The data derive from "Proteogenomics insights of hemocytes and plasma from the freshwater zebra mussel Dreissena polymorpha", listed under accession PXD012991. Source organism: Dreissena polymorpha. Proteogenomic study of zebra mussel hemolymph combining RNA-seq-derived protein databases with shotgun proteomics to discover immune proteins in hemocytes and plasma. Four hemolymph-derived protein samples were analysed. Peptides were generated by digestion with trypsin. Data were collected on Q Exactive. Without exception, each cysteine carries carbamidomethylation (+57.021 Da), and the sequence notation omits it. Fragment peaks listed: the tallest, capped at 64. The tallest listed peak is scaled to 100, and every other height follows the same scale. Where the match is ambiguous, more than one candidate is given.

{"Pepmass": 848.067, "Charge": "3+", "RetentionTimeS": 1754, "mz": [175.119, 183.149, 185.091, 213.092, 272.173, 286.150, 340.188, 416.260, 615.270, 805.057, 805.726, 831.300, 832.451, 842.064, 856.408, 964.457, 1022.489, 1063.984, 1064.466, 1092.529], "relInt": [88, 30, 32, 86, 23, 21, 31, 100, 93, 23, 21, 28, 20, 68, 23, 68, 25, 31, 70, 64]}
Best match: ERDVDLQNEQQRQEENDQLR
Estimated probability: 0.90
Modified residues: none | Molecular formula: C100H164N36O42 | Bond coverage: 5 of 19 | Protein: SH3 domain-containing protein (DPMN_194384, A0A9D3XYY4) | Location: 1839-1858 | Observed mass: 2541.179 Da | Stretches of unproven order: E1-R2, D3-D5, L6-Q7, N8-D17, Q18-L19
Ion assignments:
- y3, 416.260
- b5, 615.270
- y1, 175.119
- y15 2+, 964.457
- prec-H2O 3+, 842.064
- b7, 856.408
- b2, 286.150